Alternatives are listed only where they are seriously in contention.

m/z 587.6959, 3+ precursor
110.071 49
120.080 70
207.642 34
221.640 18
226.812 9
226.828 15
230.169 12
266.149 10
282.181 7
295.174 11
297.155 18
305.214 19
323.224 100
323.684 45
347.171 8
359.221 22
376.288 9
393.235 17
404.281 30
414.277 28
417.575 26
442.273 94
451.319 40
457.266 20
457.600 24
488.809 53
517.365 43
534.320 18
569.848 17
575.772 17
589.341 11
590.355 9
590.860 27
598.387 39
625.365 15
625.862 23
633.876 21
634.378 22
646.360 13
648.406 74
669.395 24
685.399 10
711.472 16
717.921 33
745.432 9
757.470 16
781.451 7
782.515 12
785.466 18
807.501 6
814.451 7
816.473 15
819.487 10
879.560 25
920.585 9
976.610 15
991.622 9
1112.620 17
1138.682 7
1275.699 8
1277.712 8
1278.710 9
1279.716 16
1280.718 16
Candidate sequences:
1. (tmtpro)-VIMHPPAIFK(tmtpro), 99%
PTMs: a TMTpro tag on the N-terminus and a TMTpro tag on K10
Theoretical neutral mass: 1760.0668 Da
Precursor mass error: -0.5 ppm
Intensity explained: 39%
Source protein: Cell shape determination protein CcmA (Bd3904, Q6MGM1)
Residues: 87-96
Observed mass: 1760.066 Da
Fragment ions:
451.319 y1
598.387 y2
711.472 y3
782.515 y4
879.560 y5
976.610 y6
488.809 y6²⁺
404.281 b1
517.365 b2
648.406 b3
785.466 b4
393.235 b4²⁺
376.288 a1
757.470 a4
266.149 internal-PPA
282.181 internal-PAI
110.071 H immonium
120.080 F immonium
305.214 intact tag

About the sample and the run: Organism of origin: Bdellovibrio bacteriovorus HD100. Experimental condition: strain: HD100 and K-12 MG1655; material: cell pellet; genotype: wild type; medium: Ca/HEPES buffer. Peptides were produced with trypsin as the protease. Mass spectrometer: Orbitrap Fusion Lumos.